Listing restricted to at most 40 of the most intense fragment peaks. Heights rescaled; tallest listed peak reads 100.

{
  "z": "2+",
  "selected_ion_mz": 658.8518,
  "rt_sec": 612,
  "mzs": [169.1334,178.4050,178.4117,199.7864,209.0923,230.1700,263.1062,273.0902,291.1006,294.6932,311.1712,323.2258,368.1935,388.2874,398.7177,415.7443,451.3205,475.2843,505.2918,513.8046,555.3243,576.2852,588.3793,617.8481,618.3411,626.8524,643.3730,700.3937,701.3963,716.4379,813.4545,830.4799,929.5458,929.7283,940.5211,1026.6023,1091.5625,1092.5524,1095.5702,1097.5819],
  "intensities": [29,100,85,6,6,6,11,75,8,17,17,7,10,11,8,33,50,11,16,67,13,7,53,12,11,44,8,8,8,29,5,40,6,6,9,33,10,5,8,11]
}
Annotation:
y1+ +K[+304.2071]	451.3205
y2+ +H	588.3793
y4+ +GA	716.4379
y5+ +N	830.4799
y5++	415.7443
y6+ +V	929.5458
y7+ +P	1026.6023
y7++	513.8046
b2+ +[+42.0106]-TM[+15.9949]	291.1006
y5-NH3+	813.4545
y7-NH3++	505.2918
b2-H2O+	273.0902
a2+	263.1062
precursor-CH4SO++	626.8524
internal PVN	311.1712
internal PVNG	368.1935
internal PVNGAH	576.2852
Matches:
1. [+42.0106]-TM[+15.9949]PVNGAHK[+304.2071]	0.99
Molecular formula: C50[13C]7H94N14[15N]2O17S; Mass error: +0.9 ppm; Share of listed intensity explained: 56%; Bond coverage: 6 of 8; From protein: Serine hydroxymethyltransferase, cytosolic (SHMT1, P34896); Neutral mass: 1315.689 Da; Stretches of unproven order: T1-M2, G6-A7

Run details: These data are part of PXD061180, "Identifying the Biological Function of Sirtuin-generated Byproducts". Material from Homo sapiens was analysed. The sample: strain: HCT116; material: cell lysate; extract: soluble fraction after 48-58 °C heat gradient; multiplexed treatments: water control, O-acetyl-ADP-ribose, ADP-ribose, nicotinamide, NAD, AMP (1 mM each). Protease: trypsin. Instrument used: Orbitrap Fusion Lumos. Fragmentation used: HCD.